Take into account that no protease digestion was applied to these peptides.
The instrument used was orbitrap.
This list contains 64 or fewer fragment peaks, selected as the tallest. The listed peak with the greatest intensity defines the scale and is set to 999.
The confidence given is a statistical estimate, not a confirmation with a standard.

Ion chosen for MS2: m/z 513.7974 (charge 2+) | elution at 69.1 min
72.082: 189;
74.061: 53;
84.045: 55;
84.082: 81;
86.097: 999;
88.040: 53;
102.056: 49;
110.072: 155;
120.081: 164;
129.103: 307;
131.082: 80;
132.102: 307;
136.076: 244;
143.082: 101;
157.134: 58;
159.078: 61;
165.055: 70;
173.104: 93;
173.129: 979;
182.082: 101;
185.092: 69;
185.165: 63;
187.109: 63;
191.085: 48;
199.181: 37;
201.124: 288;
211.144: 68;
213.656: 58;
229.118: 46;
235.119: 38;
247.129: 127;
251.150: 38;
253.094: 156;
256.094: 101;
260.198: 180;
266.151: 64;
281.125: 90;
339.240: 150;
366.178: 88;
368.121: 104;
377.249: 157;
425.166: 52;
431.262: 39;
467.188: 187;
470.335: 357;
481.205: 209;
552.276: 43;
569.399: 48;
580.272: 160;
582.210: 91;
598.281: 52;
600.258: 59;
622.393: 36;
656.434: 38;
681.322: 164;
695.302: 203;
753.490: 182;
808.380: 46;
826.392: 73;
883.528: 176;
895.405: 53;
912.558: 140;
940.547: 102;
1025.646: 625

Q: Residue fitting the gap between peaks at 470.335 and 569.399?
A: Observed difference: 99.064. Matching residue: valine (V). Residue mass: 99.068.

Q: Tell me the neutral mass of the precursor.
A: (m/z − 1.00728) × 2 = 1025.580 Da.

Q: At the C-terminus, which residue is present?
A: Leucine or isoleucine, written L/I.

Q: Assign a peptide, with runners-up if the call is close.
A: {"ASDPSVPLKI": "99%"}

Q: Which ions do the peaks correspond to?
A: 86.10 immonium L/I | 470.34 y4 | 132.10 y1 | 72.08 immonium V | 753.49 y7 | 260.20 y2 | 377.25 y7++ | 339.24 internal PLK | 256.09 b3-H2O | 84.08 immonium K-NH3 | 131.08 a2 | 159.08 b2 | 88.04 immonium D | 569.40 y5 | 656.43 y6 | 622.39 internal PSVPLK

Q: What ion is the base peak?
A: The ion observed at m/z 86.097 is immonium L/I. It represents the immonium ion of leucine or isoleucine.

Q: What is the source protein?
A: Mitochondrial genome maintenance exonuclease 1 (MGME1, Q9BQP7), residues 114 to 123.

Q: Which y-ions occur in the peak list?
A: y1, y2, y4, y5, y6 and y7.

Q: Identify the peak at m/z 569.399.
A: The ion at m/z 569.399 is y5, corresponding to the last 5 residues (VPLKI), charge 1+.